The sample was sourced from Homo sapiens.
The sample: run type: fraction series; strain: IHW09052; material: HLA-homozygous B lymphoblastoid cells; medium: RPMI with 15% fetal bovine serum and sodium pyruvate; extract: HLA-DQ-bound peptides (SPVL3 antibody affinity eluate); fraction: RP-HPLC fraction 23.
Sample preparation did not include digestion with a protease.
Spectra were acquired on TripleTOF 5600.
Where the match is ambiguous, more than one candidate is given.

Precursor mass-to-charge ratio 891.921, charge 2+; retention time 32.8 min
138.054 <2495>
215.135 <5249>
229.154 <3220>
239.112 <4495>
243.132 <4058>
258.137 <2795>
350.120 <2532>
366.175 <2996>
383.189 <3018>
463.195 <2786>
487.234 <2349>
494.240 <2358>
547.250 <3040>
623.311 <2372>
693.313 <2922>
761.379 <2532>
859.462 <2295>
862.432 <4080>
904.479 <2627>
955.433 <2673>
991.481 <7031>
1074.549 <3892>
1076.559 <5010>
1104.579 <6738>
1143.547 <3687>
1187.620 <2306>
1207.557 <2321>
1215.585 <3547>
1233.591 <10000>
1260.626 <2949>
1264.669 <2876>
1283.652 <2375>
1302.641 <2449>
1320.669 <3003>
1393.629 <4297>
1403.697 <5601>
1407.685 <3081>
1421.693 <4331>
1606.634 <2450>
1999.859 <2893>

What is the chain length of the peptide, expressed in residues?
The peptide is 16 residues long.

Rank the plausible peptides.
#1 ELFGETARSIESTLDD (confidence 99%)

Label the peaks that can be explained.
215.135,a2
243.132,b2
463.195,y4
487.234,b9-H2O²⁺
991.481,b9
1076.559,a10
1104.579,b10
1207.557,y11
1215.585,b11-H2O
1233.591,b11
1302.641,b12-H2O
1320.669,b12
1393.629,y13
1403.697,b13-H2O
1421.693,b13